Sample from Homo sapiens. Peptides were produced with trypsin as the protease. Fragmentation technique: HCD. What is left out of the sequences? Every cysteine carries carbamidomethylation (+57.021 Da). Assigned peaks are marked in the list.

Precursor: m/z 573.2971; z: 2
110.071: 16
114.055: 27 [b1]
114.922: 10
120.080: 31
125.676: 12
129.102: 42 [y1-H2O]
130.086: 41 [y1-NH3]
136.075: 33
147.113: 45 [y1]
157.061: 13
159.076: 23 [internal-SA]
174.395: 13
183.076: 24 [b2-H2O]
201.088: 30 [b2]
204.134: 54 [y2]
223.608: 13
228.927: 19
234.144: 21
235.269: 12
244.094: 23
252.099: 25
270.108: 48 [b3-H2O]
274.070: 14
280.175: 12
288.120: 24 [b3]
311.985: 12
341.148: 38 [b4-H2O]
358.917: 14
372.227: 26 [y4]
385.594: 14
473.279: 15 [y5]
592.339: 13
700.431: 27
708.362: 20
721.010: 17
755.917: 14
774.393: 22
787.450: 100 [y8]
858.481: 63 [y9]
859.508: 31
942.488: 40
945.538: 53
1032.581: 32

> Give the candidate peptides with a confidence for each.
{"(+42.01)-ASSASARTPAGK": "confident"}

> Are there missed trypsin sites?
Number missed: 1, directly after R7.

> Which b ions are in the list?
b1, b2 and b3.

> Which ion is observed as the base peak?
The ion observed at m/z 787.450 is y8. It represents the last 8 residues (SARTPAGK), charge 1+.

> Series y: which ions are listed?
y1, y2, y4, y5, y8 and y9.